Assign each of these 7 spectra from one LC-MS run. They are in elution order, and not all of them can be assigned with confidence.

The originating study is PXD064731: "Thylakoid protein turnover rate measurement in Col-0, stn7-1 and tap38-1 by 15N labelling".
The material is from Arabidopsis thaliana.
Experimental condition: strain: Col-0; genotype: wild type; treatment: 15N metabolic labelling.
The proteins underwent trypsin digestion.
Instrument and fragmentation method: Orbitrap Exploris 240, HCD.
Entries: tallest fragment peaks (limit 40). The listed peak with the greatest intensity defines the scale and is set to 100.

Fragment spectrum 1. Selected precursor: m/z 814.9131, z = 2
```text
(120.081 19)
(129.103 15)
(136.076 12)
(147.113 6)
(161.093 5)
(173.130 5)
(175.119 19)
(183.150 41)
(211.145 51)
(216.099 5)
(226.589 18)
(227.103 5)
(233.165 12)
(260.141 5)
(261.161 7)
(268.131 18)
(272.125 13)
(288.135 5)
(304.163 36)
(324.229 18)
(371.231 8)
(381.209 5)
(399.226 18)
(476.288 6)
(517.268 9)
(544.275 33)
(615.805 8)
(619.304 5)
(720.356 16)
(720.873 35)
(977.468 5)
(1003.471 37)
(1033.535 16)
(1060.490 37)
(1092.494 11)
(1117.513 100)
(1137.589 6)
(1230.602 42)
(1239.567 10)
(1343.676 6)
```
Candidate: STPLLGGPADTSLDER (near certain)
Interpreted peaks:
```text
(120.081 19) ?
(129.103 15) ?
(136.076 12) ?
(147.113 6) ?
(161.093 5) a(2)
(173.130 5) ?
(175.119 19) y(1)
(183.150 41) int PL-CO
(211.145 51) int PL
(216.099 5) ?
(226.589 18) ?
(227.103 5) ?
(233.165 12) ?
(260.141 5) ?
(261.161 7) ?
(268.131 18) b(3)-H2O
(272.125 13) ?
(288.135 5) ?
(304.163 36) y(2)
(324.229 18) int PLL
(371.231 8) a(4)
(381.209 5) b(4)-H2O
(399.226 18) b(4)
(476.288 6) ?
(517.268 9) ?
(544.275 33) ?
(615.805 8) y(12)(2+)
(619.304 5) y(5)
(720.356 16) y(6)
(720.873 35) y(14)(2+)
(977.468 5) ?
(1003.471 37) y(9)
(1033.535 16) ?
(1060.490 37) y(10)
(1092.494 11) ?
(1117.513 100) y(11)
(1137.589 6) ?
(1230.602 42) y(12)
(1239.567 10) ?
(1343.676 6) y(13)
```

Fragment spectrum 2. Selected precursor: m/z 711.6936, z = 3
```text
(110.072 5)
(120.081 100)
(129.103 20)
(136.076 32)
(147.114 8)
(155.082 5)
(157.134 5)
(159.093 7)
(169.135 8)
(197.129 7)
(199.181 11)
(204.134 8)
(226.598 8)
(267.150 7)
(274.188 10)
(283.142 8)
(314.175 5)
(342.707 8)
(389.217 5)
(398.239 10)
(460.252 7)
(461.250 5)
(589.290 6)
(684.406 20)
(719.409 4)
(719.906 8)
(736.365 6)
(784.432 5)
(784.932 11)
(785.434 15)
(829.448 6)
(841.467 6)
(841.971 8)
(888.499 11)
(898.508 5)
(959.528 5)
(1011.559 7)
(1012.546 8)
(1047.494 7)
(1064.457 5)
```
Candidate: KFGGSDNDELLQSFTSLFK (toss-up)
Interpreted peaks:
```text
(110.072 5) ?
(120.081 100) imm F
(129.103 20) y(1)-H2O
(136.076 32) ?
(147.114 8) y(1)
(155.082 5) ?
(157.134 5) ?
(159.093 7) ?
(169.135 8) ?
(197.129 7) ?
(199.181 11) ?
(204.134 8) y(3)(2+)
(226.598 8) ?
(267.150 7) ?
(274.188 10) ?
(283.142 8) ?
(314.175 5) ?
(342.707 8) ?
(389.217 5) ?
(398.239 10) ?
(460.252 7) ?
(461.250 5) ?
(589.290 6) ?
(684.406 20) ?
(719.409 4) ?
(719.906 8) ?
(736.365 6) ?
(784.432 5) ?
(784.932 11) ?
(785.434 15) ?
(829.448 6) y(7)
(841.467 6) ?
(841.971 8) ?
(888.499 11) ?
(898.508 5) ?
(959.528 5) ?
(1011.559 7) ?
(1012.546 8) ?
(1047.494 7) ?
(1064.457 5) ?
```
Probably mixed in: GLEEC[+57.0215]MSTGVLAGFPVVDVR (3+), giving 274.19 = y(2) | 389.22 = y(3) | 684.41 = y(6) | 888.50 = y(8) | 959.53 = y(9)

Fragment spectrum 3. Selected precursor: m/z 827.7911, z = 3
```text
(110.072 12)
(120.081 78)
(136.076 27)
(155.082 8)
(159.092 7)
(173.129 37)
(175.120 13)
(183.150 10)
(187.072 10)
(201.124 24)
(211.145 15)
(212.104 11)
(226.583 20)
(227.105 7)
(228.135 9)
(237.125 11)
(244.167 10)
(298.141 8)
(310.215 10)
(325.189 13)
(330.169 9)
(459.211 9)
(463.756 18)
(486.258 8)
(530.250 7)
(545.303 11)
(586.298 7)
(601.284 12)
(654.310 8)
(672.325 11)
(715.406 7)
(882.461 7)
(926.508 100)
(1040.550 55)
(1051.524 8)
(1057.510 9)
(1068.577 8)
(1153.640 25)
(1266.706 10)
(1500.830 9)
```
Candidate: SLEEAAAPLVSFLLNPNAVQELR (near certain)
Interpreted peaks:
```text
(110.072 12) ?
(120.081 78) imm F
(136.076 27) ?
(155.082 8) ?
(159.092 7) ?
(173.129 37) a(2)
(175.120 13) y(1)
(183.150 10) int PL-CO
(187.072 10) ?
(201.124 24) b(2)
(211.145 15) int PL
(212.104 11) int NP
(226.583 20) ?
(227.105 7) ?
(228.135 9) int LN
(237.125 11) ?
(244.167 10) ?
(298.141 8) ?
(310.215 10) int PLV
(325.189 13) int LNP
(330.169 9) b(3)
(459.211 9) b(4)
(463.756 18) y(8)(2+)
(486.258 8) ?
(530.250 7) b(5)
(545.303 11) y(4)
(586.298 7) ?
(601.284 12) b(6)
(654.310 8) b(7)-H2O
(672.325 11) b(7)
(715.406 7) y(6)
(882.461 7) b(9)
(926.508 100) y(8)
(1040.550 55) y(9)
(1051.524 8) ?
(1057.510 9) ?
(1068.577 8) b(11)
(1153.640 25) y(10)
(1266.706 10) y(11)
(1500.830 9) y(13)
```

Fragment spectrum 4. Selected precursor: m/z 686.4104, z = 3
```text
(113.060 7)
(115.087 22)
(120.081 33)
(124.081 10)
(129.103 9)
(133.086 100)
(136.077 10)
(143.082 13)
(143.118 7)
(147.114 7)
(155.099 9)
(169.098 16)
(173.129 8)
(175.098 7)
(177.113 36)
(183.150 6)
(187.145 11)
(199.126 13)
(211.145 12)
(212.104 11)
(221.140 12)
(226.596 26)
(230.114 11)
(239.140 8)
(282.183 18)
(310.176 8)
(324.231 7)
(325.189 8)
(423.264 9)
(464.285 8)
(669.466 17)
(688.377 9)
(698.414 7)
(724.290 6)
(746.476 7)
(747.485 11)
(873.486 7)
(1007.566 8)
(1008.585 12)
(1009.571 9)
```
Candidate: AASLPAIISLLC[+57.0215]TPLILYK (very likely)
Interpreted peaks:
```text
(113.060 7) ?
(115.087 22) a(2)
(120.081 33) ?
(124.081 10) ?
(129.103 9) y(1)-H2O
(133.086 100) ?
(136.077 10) imm Y
(143.082 13) b(2)
(143.118 7) ?
(147.114 7) y(1)
(155.099 9) ?
(169.098 16) ?
(173.129 8) ?
(175.098 7) ?
(177.113 36) ?
(183.150 6) ?
(187.145 11) ?
(199.126 13) ?
(211.145 12) ?
(212.104 11) b(3)-H2O
(221.140 12) ?
(226.596 26) ?
(230.114 11) b(3)
(239.140 8) ?
(282.183 18) int LPA
(310.176 8) y(2)
(324.231 7) int PLI
(325.189 8) b(4)-H2O
(423.264 9) y(3)
(464.285 8) ?
(669.466 17) ?
(688.377 9) ?
(698.414 7) ?
(724.290 6) ?
(746.476 7) y(6)
(747.485 11) ?
(873.486 7) ?
(1007.566 8) y(8)
(1008.585 12) ?
(1009.571 9) ?
```

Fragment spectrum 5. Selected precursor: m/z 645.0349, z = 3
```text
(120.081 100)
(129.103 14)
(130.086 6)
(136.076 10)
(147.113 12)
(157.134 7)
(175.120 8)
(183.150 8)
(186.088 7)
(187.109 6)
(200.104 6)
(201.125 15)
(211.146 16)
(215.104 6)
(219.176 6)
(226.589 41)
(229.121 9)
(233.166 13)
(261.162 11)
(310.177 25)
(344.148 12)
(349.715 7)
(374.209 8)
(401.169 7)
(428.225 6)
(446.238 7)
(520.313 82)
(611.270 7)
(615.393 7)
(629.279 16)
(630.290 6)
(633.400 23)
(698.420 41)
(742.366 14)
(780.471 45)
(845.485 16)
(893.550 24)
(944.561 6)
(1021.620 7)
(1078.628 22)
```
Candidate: LDDVADLLGGALFLPLYK (near certain)
Interpreted peaks:
```text
(120.081 100) imm F
(129.103 14) y(1)-H2O
(130.086 6) y(1)-NH3
(136.076 10) imm Y
(147.113 12) y(1)
(157.134 7) ?
(175.120 8) ?
(183.150 8) int LP-CO
(186.088 7) int GGA
(187.109 6) int DV-CO
(200.104 6) ?
(201.125 15) a(2)
(211.146 16) int LP
(215.104 6) int DV
(219.176 6) ?
(226.589 41) ?
(229.121 9) b(2)
(233.166 13) int LF-CO
(261.162 11) int LF
(310.177 25) y(2)
(344.148 12) b(3)
(349.715 7) ?
(374.209 8) int PLY
(401.169 7) int DDVA
(428.225 6) ?
(446.238 7) ?
(520.313 82) y(4)
(611.270 7) b(6)-H2O
(615.393 7) ?
(629.279 16) b(6)
(630.290 6) ?
(633.400 23) y(5)
(698.420 41) ?
(742.366 14) b(7)
(780.471 45) y(6)
(845.485 16) ?
(893.550 24) y(7)
(944.561 6) ?
(1021.620 7) y(9)
(1078.628 22) y(10)
```

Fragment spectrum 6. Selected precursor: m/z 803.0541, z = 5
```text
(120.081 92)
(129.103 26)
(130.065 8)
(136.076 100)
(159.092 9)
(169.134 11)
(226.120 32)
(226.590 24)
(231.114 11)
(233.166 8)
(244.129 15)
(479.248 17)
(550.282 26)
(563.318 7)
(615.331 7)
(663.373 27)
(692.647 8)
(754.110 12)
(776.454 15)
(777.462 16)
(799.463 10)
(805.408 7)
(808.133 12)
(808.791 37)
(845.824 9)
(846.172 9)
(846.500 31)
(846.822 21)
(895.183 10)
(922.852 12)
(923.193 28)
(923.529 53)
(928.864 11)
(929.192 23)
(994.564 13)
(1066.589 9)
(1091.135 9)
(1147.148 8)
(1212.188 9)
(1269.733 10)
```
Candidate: DKPVALSIVQARLVGLAHFSVGYIFTYAAFLIASTSGK (toss-up)
Interpreted peaks:
```text
(120.081 92) imm F
(129.103 26) y(1)-H2O
(130.065 8) ?
(136.076 100) imm Y
(159.092 9) ?
(169.134 11) ?
(226.120 32) b(2)-H2O
(226.590 24) ?
(231.114 11) ?
(233.166 8) ?
(244.129 15) b(2)
(479.248 17) y(5)
(550.282 26) y(6)
(563.318 7) ?
(615.331 7) ?
(663.373 27) y(7)
(692.647 8) ?
(754.110 12) ?
(776.454 15) y(8)
(777.462 16) ?
(799.463 10) p-H2O(5+)
(805.408 7) ?
(808.133 12) b(23)(3+)
(808.791 37) ?
(845.824 9) b(24)(3+)
(846.172 9) ?
(846.500 31) ?
(846.822 21) ?
(895.183 10) ?
(922.852 12) ?
(923.193 28) ?
(923.529 53) y(9)
(928.864 11) ?
(929.192 23) ?
(994.564 13) y(10)
(1066.589 9) ?
(1091.135 9) ?
(1147.148 8) ?
(1212.188 9) ?
(1269.733 10) ?
```

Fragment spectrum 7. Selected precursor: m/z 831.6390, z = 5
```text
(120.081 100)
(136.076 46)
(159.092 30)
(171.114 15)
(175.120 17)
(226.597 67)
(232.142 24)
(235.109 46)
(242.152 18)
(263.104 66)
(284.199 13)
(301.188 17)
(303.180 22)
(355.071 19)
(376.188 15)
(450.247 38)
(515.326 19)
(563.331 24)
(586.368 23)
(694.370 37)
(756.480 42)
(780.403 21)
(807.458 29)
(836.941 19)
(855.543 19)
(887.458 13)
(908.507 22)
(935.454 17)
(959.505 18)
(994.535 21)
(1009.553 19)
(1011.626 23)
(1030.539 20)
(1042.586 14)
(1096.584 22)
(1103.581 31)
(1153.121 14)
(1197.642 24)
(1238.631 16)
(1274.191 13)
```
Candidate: ASGITSELQLYC[+57.0215]TAIGALVFAALMLFAGWFHYHKAAPK (toss-up)
Interpreted peaks:
```text
(120.081 100) imm F
(136.076 46) imm Y
(159.092 30) imm W
(171.114 15) ?
(175.120 17) ?
(226.597 67) ?
(232.142 24) ?
(235.109 46) ?
(242.152 18) int AIG
(263.104 66) ?
(284.199 13) int ALV
(301.188 17) ?
(303.180 22) ?
(355.071 19) ?
(376.188 15) ?
(450.247 38) ?
(515.326 19) ?
(563.331 24) ?
(586.368 23) ?
(694.370 37) ?
(756.480 42) ?
(780.403 21) y(13)(2+)
(807.458 29) ?
(836.941 19) y(14)(2+)
(855.543 19) ?
(887.458 13) b(9)
(908.507 22) ?
(935.454 17) ?
(959.505 18) ?
(994.535 21) y(17)(2+)
(1009.553 19) ?
(1011.626 23) ?
(1030.539 20) ?
(1042.586 14) ?
(1096.584 22) ?
(1103.581 31) y(19)(2+)
(1153.121 14) y(20)(2+)
(1197.642 24) ?
(1238.631 16) ?
(1274.191 13) ?
```